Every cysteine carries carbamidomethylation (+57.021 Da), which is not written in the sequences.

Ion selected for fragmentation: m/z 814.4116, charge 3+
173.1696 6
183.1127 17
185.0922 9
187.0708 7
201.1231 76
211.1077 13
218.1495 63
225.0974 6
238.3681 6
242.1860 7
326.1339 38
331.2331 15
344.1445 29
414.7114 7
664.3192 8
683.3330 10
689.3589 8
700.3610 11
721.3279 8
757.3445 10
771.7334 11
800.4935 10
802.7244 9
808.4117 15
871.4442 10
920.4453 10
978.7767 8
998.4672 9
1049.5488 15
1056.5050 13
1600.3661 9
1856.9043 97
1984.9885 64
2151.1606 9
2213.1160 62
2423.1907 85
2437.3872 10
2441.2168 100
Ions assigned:
- 218.1495: y2 +AK
- 331.2331: y3 +I
- 800.4935: y7
- 871.4442: y14²⁺
- 1856.9043: y15 +D
- 1984.9885: y16 +K
- 1049.5488: y17²⁺ +L
- 2213.1160: y18 +D
- 344.1445: b3 +EVD
- 700.3610: b6 +LKD
- 757.3445: b12²⁺
- 920.4453: y15-NH3²⁺
- 211.1077: b2-H2O
- 326.1339: b3-H2O
- 683.3330: b6-NH3
- 201.1231: a2
- 808.4117: p-H2O³⁺
- 2441.2168: p
- 242.1860: LK internal
Suggested sequence: EVDLKDYEDQQKQLEQVIAK, carrying a sodium ion in place of a proton (+21.982 Da) at an undetermined site (prob. 40%) or something else (prob. 60%)
Neutral mass: 2440.213 Da

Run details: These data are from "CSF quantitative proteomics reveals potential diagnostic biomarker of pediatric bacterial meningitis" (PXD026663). Sample source (organism): Homo sapiens. The sample: material: cerebrospinal fluid. Peptides were generated by digestion with trypsin. These spectra were measured on Q Exactive. Charge deconvolution was applied to those fragments whose charge was readable.